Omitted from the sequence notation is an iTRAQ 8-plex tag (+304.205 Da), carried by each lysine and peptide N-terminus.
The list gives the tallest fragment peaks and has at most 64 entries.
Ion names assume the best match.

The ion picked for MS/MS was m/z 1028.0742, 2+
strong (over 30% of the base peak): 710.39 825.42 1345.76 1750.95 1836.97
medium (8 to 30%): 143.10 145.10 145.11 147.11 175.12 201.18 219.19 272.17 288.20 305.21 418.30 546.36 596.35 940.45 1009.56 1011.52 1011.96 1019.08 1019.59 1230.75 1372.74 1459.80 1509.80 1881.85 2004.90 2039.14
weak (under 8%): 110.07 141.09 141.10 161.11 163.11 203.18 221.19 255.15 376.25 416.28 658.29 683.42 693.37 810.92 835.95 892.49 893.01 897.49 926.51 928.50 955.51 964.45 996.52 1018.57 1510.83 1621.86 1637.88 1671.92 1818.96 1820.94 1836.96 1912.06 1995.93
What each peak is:
y_1	175.12
y_2	272.17
y_5	596.35
y_6	710.39
y_7	825.42
y_8	940.45
y_9	1372.74
y_10	1509.80
y_11	1637.88
b_1	418.30
b_2	546.36
b_3	683.42
b_5	1230.75
b_6	1345.76
b_7	1459.80
b_9^2	835.95
b_10^2	892.49
y_2-NH3	255.15
y_6-NH3	693.37
y_11-NH3^2	810.92
precursor-H2O^2	1019.08
immonium H	110.07
intact tag	305.21
Possible identities:
  LQHKDDNPNLPR (prob. 99%)
Share of listed intensity explained: 45%
Bonds covered: 10 of 11
Species: Homo sapiens
Observed mass: 2054.134 Da
Order taken from the database: P8-N9

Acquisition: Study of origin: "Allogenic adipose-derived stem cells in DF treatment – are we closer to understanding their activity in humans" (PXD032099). The sample derives from Homo sapiens. Conditions of this sample: material: wound scraping; clinical group: neuropathic diabetic foot ulcer. The digest was prepared with trypsin. Source instrument: Q Exactive. Processing: isotope clusters collapsed and converted to charge 1; other peaks left as measured.